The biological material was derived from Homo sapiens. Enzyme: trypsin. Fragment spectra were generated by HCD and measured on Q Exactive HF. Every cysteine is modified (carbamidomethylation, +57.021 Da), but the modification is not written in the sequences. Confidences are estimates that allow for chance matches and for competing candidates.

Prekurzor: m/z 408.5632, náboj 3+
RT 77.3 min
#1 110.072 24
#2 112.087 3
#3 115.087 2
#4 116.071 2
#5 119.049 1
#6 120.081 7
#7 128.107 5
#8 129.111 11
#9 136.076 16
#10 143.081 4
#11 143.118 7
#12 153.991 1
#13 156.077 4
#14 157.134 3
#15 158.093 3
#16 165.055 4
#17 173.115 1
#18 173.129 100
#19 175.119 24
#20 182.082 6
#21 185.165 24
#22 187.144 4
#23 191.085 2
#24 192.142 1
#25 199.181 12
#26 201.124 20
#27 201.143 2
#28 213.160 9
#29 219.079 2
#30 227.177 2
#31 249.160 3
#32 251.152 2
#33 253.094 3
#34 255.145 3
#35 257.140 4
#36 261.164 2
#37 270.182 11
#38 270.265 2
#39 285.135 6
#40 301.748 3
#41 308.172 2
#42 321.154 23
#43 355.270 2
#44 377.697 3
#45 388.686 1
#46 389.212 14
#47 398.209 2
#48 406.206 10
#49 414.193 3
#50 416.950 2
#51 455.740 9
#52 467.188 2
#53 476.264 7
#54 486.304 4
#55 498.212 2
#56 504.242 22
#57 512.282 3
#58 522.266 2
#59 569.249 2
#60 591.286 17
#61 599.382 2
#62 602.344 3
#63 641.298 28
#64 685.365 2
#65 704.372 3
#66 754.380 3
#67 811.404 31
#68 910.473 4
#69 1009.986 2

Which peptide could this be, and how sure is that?
1. SLLVGIHDVDR | secure, 99%

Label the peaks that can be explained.
110.072 (immonium H), 112.087 (immonium R-NH3), 158.093 (y1-NH3), 173.129 (a2), 175.119 (y1), 185.165 (int(LV-CO)), 199.181 (int(LL-CO)), 201.124 (b2), 213.160 (int(LV)), 227.177 (int(LL)), 251.152 (int(IH)), 253.094 (int(HD)), 270.182 (int(LVG)), 308.172 (int(GIH)), 321.154 (y5++), 377.697 (y6++), 389.212 (y3), 406.206 (y7++), 455.740 (y8++), 467.188 (int(HDVD)), 504.242 (y4), 512.282 (y9++), 641.298 (y5), 754.380 (y6), 811.404 (y7), 910.473 (y8)

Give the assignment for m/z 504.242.
The peak at m/z 504.242 comes from y4, that is, the last 4 residues (DVDR), charge 1+.

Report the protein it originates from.
Phosphatidylinositol 5-phosphate 4-kinase type-2 beta (PIP4K2B, P78356), residues 280 to 290.

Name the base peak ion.
Assignment for m/z 173.129: a2, i.e. the first 2 residues (SL), charge 1+, minus CO.

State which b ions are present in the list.
b2.